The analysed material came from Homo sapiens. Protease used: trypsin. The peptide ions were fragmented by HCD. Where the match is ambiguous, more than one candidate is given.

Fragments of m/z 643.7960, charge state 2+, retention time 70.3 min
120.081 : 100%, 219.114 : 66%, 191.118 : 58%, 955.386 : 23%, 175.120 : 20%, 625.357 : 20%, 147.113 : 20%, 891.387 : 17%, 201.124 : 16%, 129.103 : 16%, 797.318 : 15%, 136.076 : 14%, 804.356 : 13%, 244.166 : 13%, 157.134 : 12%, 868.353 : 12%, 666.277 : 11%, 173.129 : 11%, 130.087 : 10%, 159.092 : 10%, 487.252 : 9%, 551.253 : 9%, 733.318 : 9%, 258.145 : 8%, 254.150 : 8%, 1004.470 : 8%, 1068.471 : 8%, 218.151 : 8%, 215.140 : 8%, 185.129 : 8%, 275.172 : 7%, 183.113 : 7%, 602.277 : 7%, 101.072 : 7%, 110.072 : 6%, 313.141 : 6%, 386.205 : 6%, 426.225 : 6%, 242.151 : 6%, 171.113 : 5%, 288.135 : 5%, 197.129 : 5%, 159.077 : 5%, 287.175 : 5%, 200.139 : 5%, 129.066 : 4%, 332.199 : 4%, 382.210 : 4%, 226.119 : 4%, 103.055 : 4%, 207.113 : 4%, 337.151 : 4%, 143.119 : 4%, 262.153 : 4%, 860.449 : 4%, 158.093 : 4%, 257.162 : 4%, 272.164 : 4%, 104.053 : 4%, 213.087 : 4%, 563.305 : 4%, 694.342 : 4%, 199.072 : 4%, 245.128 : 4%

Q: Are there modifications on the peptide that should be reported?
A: Yes. Modification entry: oxidation on M8.

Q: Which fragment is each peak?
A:
  147.11 y1
  275.17 y2
  551.25 y4
  666.28 y5
  797.32 y6
  868.35 y7
  955.39 y8
  1068.47 y9
  219.11 b2
  332.20 b3
  129.10 y1-H2O
  130.09 y1-NH3
  257.16 y2-H2O
  258.15 y2-NH3
  386.21 y3-H2O
  487.25 y4-CH4SO
  602.28 y5-CH4SO
  733.32 y6-CH4SO
  804.36 y7-CH4SO
  891.39 y8-CH4SO
  1004.47 y9-CH4SO
  191.12 a2
  157.13 internal AL-CO
  159.08 internal SA
  173.13 internal LS-CO
  183.11 internal LS-H2O
  185.13 internal AL
  201.12 internal LS
  101.07 imm(Q)
  104.05 imm(M)
  120.08 imm(F)

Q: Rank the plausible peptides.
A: FALSAMDM[Oxidation]EQK
How sure: almost certain, 99%

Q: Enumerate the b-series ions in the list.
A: b2 and b3.